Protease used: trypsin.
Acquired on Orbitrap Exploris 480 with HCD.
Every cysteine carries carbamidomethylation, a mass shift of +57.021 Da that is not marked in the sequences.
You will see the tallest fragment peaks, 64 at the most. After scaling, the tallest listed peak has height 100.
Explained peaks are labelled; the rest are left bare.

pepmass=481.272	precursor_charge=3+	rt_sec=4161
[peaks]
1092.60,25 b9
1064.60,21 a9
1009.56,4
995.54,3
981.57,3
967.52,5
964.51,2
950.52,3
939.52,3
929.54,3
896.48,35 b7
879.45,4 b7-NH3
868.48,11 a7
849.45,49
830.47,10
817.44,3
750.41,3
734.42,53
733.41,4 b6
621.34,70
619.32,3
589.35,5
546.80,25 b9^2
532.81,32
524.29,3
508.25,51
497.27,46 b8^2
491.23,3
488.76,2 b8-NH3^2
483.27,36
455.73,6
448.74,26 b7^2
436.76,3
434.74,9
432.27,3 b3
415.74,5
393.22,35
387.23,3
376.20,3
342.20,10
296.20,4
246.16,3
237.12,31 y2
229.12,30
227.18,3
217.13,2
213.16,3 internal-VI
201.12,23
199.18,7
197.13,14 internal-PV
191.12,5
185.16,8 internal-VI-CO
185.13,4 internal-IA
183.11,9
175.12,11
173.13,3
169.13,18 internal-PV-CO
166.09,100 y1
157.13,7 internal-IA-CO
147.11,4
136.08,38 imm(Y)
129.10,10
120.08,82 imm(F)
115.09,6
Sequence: KFRPFGYPVIAF, 99%
Modified residues: none
Formula: C74H104N16O14
Precursor neutral mass: 1440.794 Da
Cleavage: one end was not made by the enzyme